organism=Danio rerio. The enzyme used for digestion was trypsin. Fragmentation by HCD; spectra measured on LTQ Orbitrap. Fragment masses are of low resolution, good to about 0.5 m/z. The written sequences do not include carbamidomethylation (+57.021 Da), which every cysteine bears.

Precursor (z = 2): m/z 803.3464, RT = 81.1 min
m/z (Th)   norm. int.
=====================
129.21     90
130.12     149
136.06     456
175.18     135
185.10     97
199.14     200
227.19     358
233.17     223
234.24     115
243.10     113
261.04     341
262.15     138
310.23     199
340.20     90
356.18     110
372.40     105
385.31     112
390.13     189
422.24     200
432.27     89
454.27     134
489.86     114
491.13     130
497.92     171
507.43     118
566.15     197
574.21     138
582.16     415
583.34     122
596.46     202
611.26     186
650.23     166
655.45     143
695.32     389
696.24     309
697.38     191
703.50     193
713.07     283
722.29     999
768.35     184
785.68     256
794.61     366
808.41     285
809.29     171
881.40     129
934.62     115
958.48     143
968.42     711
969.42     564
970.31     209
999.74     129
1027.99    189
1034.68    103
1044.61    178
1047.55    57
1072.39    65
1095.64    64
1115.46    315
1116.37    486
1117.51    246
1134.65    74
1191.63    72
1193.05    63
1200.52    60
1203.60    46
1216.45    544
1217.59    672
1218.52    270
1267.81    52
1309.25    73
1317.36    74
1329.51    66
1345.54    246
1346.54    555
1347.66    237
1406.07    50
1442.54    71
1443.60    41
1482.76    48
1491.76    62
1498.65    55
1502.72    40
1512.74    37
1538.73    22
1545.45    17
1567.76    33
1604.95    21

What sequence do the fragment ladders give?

Converting the precursor at m/z 803.3464 (2+) to neutral mass gives 1604.678 Da.

y series from the C-terminal end, starting value H2O + H+ (19.018):
y1 175.18: +156.16 = R
y2 262.15: +86.97 = S
y3 422.24: +160.09 = C(+57.02)
y4 582.16: +159.92 = C(+57.02)
y5 695.32: +113.16 = L/I
y6 808.41: +113.09 = L/I
y7 968.42: +160.01 = C(+57.02)
y8 1115.46: +147.04 = F
y9 1216.45: +100.99 = T
y10 1345.54: +129.09 = E
y11 1442.54: +97.00 = P
Subtracting the last y ion from MH+: 163.15 = Y

b ladder, read from the N-terminal end, beginning with a proton (1.007):
b2 261.04: +260.03 = tentatively E + M, or F + L/I, or L/I + M(+15.99), or P + Y, order unknown
b3 390.13: +129.09 = E
b4 491.13: +101.00 = T

Matched to YPETFCIICCSR, 1604.679 Da calc. Caveat: nothing in these steps tells L from I.

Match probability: 99%
Marked peaks:
722.29 y_11 2+
968.42 y_7
1216.45 y_9
582.16 y_4
695.32 y_5
794.61 precursor-H2O 2+
261.04 b_2
1115.46 y_8
808.41 y_6
1345.54 y_10
233.17 a_2
422.24 y_3
390.13 b_3
809.29 y_6 13C
262.15 y_2
175.18 y_1
491.13 b_4
583.34 y_4 13C
243.10 b_2-H2O
1442.54 y_11
1443.60 y_11 13C